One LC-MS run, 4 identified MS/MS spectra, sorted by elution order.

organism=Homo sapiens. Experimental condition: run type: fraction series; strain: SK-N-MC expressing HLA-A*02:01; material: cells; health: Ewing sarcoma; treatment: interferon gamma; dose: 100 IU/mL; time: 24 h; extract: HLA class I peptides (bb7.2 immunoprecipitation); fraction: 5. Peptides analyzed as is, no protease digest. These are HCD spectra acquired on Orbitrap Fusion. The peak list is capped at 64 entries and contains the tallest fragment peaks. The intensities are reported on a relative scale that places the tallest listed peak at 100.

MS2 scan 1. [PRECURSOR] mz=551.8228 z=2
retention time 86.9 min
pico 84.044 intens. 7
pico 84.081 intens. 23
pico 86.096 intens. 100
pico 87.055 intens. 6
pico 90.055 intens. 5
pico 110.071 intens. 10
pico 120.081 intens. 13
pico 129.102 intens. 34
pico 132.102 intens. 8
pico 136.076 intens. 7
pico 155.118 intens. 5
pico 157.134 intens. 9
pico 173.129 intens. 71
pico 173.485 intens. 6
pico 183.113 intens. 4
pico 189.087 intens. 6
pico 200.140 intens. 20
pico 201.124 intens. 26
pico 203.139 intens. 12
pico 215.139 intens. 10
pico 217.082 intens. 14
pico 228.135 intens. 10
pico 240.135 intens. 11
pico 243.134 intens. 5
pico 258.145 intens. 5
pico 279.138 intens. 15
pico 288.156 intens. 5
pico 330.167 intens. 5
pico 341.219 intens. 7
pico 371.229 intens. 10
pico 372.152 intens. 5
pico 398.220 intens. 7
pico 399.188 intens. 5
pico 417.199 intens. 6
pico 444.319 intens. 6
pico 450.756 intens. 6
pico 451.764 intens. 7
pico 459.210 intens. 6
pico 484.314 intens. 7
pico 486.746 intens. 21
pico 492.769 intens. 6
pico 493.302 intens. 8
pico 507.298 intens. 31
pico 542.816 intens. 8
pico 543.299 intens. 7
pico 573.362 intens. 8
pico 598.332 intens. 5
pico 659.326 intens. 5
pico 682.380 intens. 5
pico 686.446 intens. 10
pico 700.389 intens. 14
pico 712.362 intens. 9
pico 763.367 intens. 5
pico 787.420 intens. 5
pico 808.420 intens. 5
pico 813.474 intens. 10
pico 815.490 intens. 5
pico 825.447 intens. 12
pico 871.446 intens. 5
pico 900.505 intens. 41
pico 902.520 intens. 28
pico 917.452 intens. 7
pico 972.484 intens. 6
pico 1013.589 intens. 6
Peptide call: SLSEIEKLLA
Reliability: 99%
Matched intensity: 64%; Backbone bonds with an ion: 8 of 9; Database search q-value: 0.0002; Protein match: ADP-ribosylation factor-like protein 4A (ARL4A, P40617)
Ion assignments:
pico 84.044 intens. 7 (imm. E-H2O)
pico 84.081 intens. 23 (imm. K-NH3)
pico 86.096 intens. 100 (imm. L/I)
pico 87.055 intens. 6 (n/a)
pico 90.055 intens. 5 (y1)
pico 110.071 intens. 10 (n/a)
pico 120.081 intens. 13 (n/a)
pico 129.102 intens. 34 (n/a)
pico 132.102 intens. 8 (n/a)
pico 136.076 intens. 7 (n/a)
pico 155.118 intens. 5 (n/a)
pico 157.134 intens. 9 (n/a)
pico 173.129 intens. 71 (a2)
pico 173.485 intens. 6 (n/a)
pico 183.113 intens. 4 (b2-H2O)
pico 189.087 intens. 6 (internal SE-CO)
pico 200.140 intens. 20 (n/a)
pico 201.124 intens. 26 (b2)
pico 203.139 intens. 12 (y2)
pico 215.139 intens. 10 (internal EI-CO)
pico 217.082 intens. 14 (internal SE)
pico 228.135 intens. 10 (n/a)
pico 240.135 intens. 11 (internal EK-H2O)
pico 243.134 intens. 5 (internal EI)
pico 258.145 intens. 5 (internal EK)
pico 279.138 intens. 15 (n/a)
pico 288.156 intens. 5 (b3)
pico 330.167 intens. 5 (internal LSE)
pico 341.219 intens. 7 (n/a)
pico 371.229 intens. 10 (internal IEK)
pico 372.152 intens. 5 (n/a)
pico 398.220 intens. 7 (n/a)
pico 399.188 intens. 5 (b4-H2O)
pico 417.199 intens. 6 (b4)
pico 444.319 intens. 6 (y4)
pico 450.756 intens. 6 (b8++)
pico 451.764 intens. 7 (y8++)
pico 459.210 intens. 6 (internal SEIE)
pico 484.314 intens. 7 (internal IEKL)
pico 486.746 intens. 21 (n/a)
pico 492.769 intens. 6 (n/a)
pico 493.302 intens. 8 (n/a)
pico 507.298 intens. 31 (b9++)
pico 542.816 intens. 8 (prec-H2O++)
pico 543.299 intens. 7 (n/a)
pico 573.362 intens. 8 (y5)
pico 598.332 intens. 5 (n/a)
pico 659.326 intens. 5 (b6)
pico 682.380 intens. 5 (n/a)
pico 686.446 intens. 10 (y6)
pico 700.389 intens. 14 (n/a)
pico 712.362 intens. 9 (n/a)
pico 763.367 intens. 5 (n/a)
pico 787.420 intens. 5 (b7)
pico 808.420 intens. 5 (n/a)
pico 813.474 intens. 10 (n/a)
pico 815.490 intens. 5 (y7)
pico 825.447 intens. 12 (n/a)
pico 871.446 intens. 5 (n/a)
pico 900.505 intens. 41 (b8)
pico 902.520 intens. 28 (y8)
pico 917.452 intens. 7 (n/a)
pico 972.484 intens. 6 (n/a)
pico 1013.589 intens. 6 (b9)
Probably mixed in: NLINQEIM[Oxidation]L (2+), giving y1 = 132.102; b2 = 228.135; y2 = 279.138; b3 = 341.219; b6 = 712.362; y6 = 763.367; b7 = 825.447; b8 = 972.484

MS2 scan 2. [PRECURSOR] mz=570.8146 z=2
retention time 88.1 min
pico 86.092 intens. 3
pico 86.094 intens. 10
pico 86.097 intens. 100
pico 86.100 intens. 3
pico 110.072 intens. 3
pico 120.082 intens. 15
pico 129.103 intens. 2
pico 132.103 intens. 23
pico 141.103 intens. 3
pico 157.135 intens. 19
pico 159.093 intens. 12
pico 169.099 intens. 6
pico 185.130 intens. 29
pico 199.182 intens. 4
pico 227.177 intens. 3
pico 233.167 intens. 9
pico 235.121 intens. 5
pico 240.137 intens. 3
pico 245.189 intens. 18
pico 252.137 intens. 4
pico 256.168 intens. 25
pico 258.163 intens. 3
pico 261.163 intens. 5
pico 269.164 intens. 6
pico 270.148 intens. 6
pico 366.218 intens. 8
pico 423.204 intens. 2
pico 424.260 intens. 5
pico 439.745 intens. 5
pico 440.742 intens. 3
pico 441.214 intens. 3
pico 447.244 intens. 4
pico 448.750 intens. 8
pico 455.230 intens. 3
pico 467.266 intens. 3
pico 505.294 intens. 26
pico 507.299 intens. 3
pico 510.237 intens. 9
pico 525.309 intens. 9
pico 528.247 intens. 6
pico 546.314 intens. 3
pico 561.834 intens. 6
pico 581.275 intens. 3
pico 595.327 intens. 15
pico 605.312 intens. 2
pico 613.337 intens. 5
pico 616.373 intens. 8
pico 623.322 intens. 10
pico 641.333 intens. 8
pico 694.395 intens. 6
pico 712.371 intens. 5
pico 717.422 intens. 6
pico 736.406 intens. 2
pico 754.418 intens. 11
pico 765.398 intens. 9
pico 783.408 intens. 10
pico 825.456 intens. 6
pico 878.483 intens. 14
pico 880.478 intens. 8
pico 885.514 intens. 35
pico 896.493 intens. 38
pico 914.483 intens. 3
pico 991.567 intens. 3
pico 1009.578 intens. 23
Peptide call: FLWVGATPHL
Reliability: 99%
Matched intensity: 35%; Backbone bonds with an ion: 7 of 9; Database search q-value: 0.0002; Protein match: Proteasome assembly chaperone 4 (PSMG4, Q5JS54)
Ion assignments:
pico 86.092 intens. 3 (n/a)
pico 86.094 intens. 10 (n/a)
pico 86.097 intens. 100 (imm. L/I)
pico 86.100 intens. 3 (n/a)
pico 110.072 intens. 3 (imm. H)
pico 120.082 intens. 15 (imm. F)
pico 129.103 intens. 2 (n/a)
pico 132.103 intens. 23 (y1)
pico 141.103 intens. 3 (n/a)
pico 157.135 intens. 19 (n/a)
pico 159.093 intens. 12 (imm. W)
pico 169.099 intens. 6 (n/a)
pico 185.130 intens. 29 (n/a)
pico 199.182 intens. 4 (n/a)
pico 227.177 intens. 3 (n/a)
pico 233.167 intens. 9 (a2)
pico 235.121 intens. 5 (n/a)
pico 240.137 intens. 3 (n/a)
pico 245.189 intens. 18 (n/a)
pico 252.137 intens. 4 (internal ATP-H2O)
pico 256.168 intens. 25 (n/a)
pico 258.163 intens. 3 (n/a)
pico 261.163 intens. 5 (b2)
pico 269.164 intens. 6 (y2)
pico 270.148 intens. 6 (internal ATP)
pico 366.218 intens. 8 (y3)
pico 423.204 intens. 2 (n/a)
pico 424.260 intens. 5 (n/a)
pico 439.745 intens. 5 (n/a)
pico 440.742 intens. 3 (y8++)
pico 441.214 intens. 3 (n/a)
pico 447.244 intens. 4 (b3)
pico 448.750 intens. 8 (n/a)
pico 455.230 intens. 3 (n/a)
pico 467.266 intens. 3 (y4)
pico 505.294 intens. 26 (n/a)
pico 507.299 intens. 3 (n/a)
pico 510.237 intens. 9 (n/a)
pico 525.309 intens. 9 (n/a)
pico 528.247 intens. 6 (n/a)
pico 546.314 intens. 3 (b4)
pico 561.834 intens. 6 (n/a)
pico 581.275 intens. 3 (n/a)
pico 595.327 intens. 15 (y6)
pico 605.312 intens. 2 (n/a)
pico 613.337 intens. 5 (n/a)
pico 616.373 intens. 8 (n/a)
pico 623.322 intens. 10 (n/a)
pico 641.333 intens. 8 (n/a)
pico 694.395 intens. 6 (y7)
pico 712.371 intens. 5 (n/a)
pico 717.422 intens. 6 (n/a)
pico 736.406 intens. 2 (n/a)
pico 754.418 intens. 11 (n/a)
pico 765.398 intens. 9 (n/a)
pico 783.408 intens. 10 (n/a)
pico 825.456 intens. 6 (n/a)
pico 878.483 intens. 14 (n/a)
pico 880.478 intens. 8 (y8)
pico 885.514 intens. 35 (n/a)
pico 896.493 intens. 38 (n/a)
pico 914.483 intens. 3 (n/a)
pico 991.567 intens. 3 (n/a)
pico 1009.578 intens. 23 (n/a)

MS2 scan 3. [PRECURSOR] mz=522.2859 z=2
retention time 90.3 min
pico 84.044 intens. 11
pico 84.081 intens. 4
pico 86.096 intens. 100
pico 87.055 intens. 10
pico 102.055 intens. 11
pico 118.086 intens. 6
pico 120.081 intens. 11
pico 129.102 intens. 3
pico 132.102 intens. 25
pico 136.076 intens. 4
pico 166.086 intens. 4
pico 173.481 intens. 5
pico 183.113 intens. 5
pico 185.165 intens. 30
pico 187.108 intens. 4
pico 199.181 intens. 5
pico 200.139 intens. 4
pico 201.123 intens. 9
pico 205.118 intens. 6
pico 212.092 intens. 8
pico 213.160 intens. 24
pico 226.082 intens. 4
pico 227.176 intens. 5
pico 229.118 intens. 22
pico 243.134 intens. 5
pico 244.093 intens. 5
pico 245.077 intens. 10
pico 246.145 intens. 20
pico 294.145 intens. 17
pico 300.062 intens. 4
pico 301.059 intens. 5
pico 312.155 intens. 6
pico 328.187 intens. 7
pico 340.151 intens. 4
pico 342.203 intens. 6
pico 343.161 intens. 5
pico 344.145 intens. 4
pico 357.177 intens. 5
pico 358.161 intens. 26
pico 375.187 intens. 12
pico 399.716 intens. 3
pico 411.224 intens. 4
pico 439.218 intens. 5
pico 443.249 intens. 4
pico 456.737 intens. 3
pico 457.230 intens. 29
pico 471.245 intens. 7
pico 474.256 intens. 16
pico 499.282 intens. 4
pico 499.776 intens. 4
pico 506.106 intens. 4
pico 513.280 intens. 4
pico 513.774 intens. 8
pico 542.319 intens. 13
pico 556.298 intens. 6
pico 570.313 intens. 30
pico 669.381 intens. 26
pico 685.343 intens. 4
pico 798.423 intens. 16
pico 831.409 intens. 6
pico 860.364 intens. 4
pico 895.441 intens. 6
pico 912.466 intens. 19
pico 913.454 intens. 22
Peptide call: VLEDIVENI
Reliability: 98%
Matched intensity: 74%; Backbone bonds with an ion: 7 of 8; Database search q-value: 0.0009; Protein match: Exportin-6 (XPO6, Q96QU8)
Ion assignments:
pico 84.044 intens. 11 (imm. E-H2O)
pico 84.081 intens. 4 (n/a)
pico 86.096 intens. 100 (imm. L/I)
pico 87.055 intens. 10 (imm. N)
pico 102.055 intens. 11 (imm. E)
pico 118.086 intens. 6 (n/a)
pico 120.081 intens. 11 (n/a)
pico 129.102 intens. 3 (n/a)
pico 132.102 intens. 25 (y1)
pico 136.076 intens. 4 (n/a)
pico 166.086 intens. 4 (n/a)
pico 173.481 intens. 5 (n/a)
pico 183.113 intens. 5 (n/a)
pico 185.165 intens. 30 (a2)
pico 187.108 intens. 4 (n/a)
pico 199.181 intens. 5 (n/a)
pico 200.139 intens. 4 (n/a)
pico 201.123 intens. 9 (n/a)
pico 205.118 intens. 6 (n/a)
pico 212.092 intens. 8 (n/a)
pico 213.160 intens. 24 (b2)
pico 226.082 intens. 4 (internal EN-H2O)
pico 227.176 intens. 5 (n/a)
pico 229.118 intens. 22 (y2-NH3)
pico 243.134 intens. 5 (internal LE)
pico 244.093 intens. 5 (internal EN)
pico 245.077 intens. 10 (internal ED)
pico 246.145 intens. 20 (y2)
pico 294.145 intens. 17 (n/a)
pico 300.062 intens. 4 (n/a)
pico 301.059 intens. 5 (n/a)
pico 312.155 intens. 6 (n/a)
pico 328.187 intens. 7 (internal DIV)
pico 340.151 intens. 4 (n/a)
pico 342.203 intens. 6 (b3)
pico 343.161 intens. 5 (internal VEN)
pico 344.145 intens. 4 (n/a)
pico 357.177 intens. 5 (y3-H2O)
pico 358.161 intens. 26 (y3-NH3)
pico 375.187 intens. 12 (y3)
pico 399.716 intens. 3 (n/a)
pico 411.224 intens. 4 (n/a)
pico 439.218 intens. 5 (b4-H2O)
pico 443.249 intens. 4 (n/a)
pico 456.737 intens. 3 (n/a)
pico 457.230 intens. 29 (b4)
pico 471.245 intens. 7 (internal LEDI)
pico 474.256 intens. 16 (y4)
pico 499.282 intens. 4 (n/a)
pico 499.776 intens. 4 (n/a)
pico 506.106 intens. 4 (n/a)
pico 513.280 intens. 4 (prec-H2O++)
pico 513.774 intens. 8 (prec-NH3++)
pico 542.319 intens. 13 (a5)
pico 556.298 intens. 6 (n/a)
pico 570.313 intens. 30 (b5)
pico 669.381 intens. 26 (b6)
pico 685.343 intens. 4 (y6-NH3)
pico 798.423 intens. 16 (b7)
pico 831.409 intens. 6 (y7)
pico 860.364 intens. 4 (n/a)
pico 895.441 intens. 6 (b8-NH3)
pico 912.466 intens. 19 (b8)
pico 913.454 intens. 22 (n/a)

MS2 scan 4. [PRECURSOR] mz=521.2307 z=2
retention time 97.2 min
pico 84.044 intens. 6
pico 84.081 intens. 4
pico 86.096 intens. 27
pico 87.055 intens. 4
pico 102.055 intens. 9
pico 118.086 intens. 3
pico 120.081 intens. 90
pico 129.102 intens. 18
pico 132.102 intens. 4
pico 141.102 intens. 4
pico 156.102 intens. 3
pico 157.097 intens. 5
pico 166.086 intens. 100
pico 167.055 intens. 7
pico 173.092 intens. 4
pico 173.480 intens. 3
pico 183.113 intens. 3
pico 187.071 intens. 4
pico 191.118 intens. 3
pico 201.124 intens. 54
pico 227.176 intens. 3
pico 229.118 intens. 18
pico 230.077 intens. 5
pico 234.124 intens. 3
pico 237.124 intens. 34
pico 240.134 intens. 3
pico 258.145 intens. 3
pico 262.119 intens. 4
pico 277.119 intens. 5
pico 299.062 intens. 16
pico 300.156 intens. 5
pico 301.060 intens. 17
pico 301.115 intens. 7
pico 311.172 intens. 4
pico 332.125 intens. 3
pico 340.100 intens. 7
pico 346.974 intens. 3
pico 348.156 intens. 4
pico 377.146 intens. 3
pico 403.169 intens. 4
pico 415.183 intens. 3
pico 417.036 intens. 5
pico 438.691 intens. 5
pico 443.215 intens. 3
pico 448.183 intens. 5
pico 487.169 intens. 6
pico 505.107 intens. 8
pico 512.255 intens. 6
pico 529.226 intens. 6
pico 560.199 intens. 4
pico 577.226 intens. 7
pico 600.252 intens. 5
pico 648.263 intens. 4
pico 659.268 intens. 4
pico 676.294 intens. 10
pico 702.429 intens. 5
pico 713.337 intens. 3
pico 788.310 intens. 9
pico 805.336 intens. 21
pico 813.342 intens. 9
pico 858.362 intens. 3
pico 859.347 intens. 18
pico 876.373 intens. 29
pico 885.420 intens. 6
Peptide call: DIADNFEAF
Reliability: 99%
Matched intensity: 72%; Backbone bonds with an ion: 7 of 8; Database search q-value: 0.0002; Protein match: T-complex protein 1 subunit eta (CCT7, Q99832)
Ion assignments:
pico 84.044 intens. 6 (imm. E-H2O)
pico 84.081 intens. 4 (n/a)
pico 86.096 intens. 27 (imm. L/I)
pico 87.055 intens. 4 (imm. N)
pico 102.055 intens. 9 (imm. E)
pico 118.086 intens. 3 (n/a)
pico 120.081 intens. 90 (imm. F)
pico 129.102 intens. 18 (n/a)
pico 132.102 intens. 4 (n/a)
pico 141.102 intens. 4 (n/a)
pico 156.102 intens. 3 (n/a)
pico 157.097 intens. 5 (n/a)
pico 166.086 intens. 100 (y1)
pico 167.055 intens. 7 (n/a)
pico 173.092 intens. 4 (n/a)
pico 173.480 intens. 3 (n/a)
pico 183.113 intens. 3 (n/a)
pico 187.071 intens. 4 (internal AD)
pico 191.118 intens. 3 (n/a)
pico 201.124 intens. 54 (a2)
pico 227.176 intens. 3 (n/a)
pico 229.118 intens. 18 (b2)
pico 230.077 intens. 5 (internal DN)
pico 234.124 intens. 3 (internal NF-CO)
pico 237.124 intens. 34 (y2)
pico 240.134 intens. 3 (n/a)
pico 258.145 intens. 3 (n/a)
pico 262.119 intens. 4 (internal NF)
pico 277.119 intens. 5 (internal FE)
pico 299.062 intens. 16 (n/a)
pico 300.156 intens. 5 (b3)
pico 301.060 intens. 17 (n/a)
pico 301.115 intens. 7 (internal ADN)
pico 311.172 intens. 4 (n/a)
pico 332.125 intens. 3 (n/a)
pico 340.100 intens. 7 (n/a)
pico 346.974 intens. 3 (n/a)
pico 348.156 intens. 4 (y3-H2O)
pico 377.146 intens. 3 (internal DNF)
pico 403.169 intens. 4 (n/a)
pico 415.183 intens. 3 (b4)
pico 417.036 intens. 5 (n/a)
pico 438.691 intens. 5 (n/a)
pico 443.215 intens. 3 (n/a)
pico 448.183 intens. 5 (internal ADNF)
pico 487.169 intens. 6 (n/a)
pico 505.107 intens. 8 (n/a)
pico 512.255 intens. 6 (n/a)
pico 529.226 intens. 6 (b5)
pico 560.199 intens. 4 (n/a)
pico 577.226 intens. 7 (n/a)
pico 600.252 intens. 5 (n/a)
pico 648.263 intens. 4 (n/a)
pico 659.268 intens. 4 (b6-NH3)
pico 676.294 intens. 10 (b6)
pico 702.429 intens. 5 (n/a)
pico 713.337 intens. 3 (n/a)
pico 788.310 intens. 9 (b7-NH3)
pico 805.336 intens. 21 (b7)
pico 813.342 intens. 9 (y7)
pico 858.362 intens. 3 (b8-H2O)
pico 859.347 intens. 18 (b8-NH3)
pico 876.373 intens. 29 (b8)
pico 885.420 intens. 6 (n/a)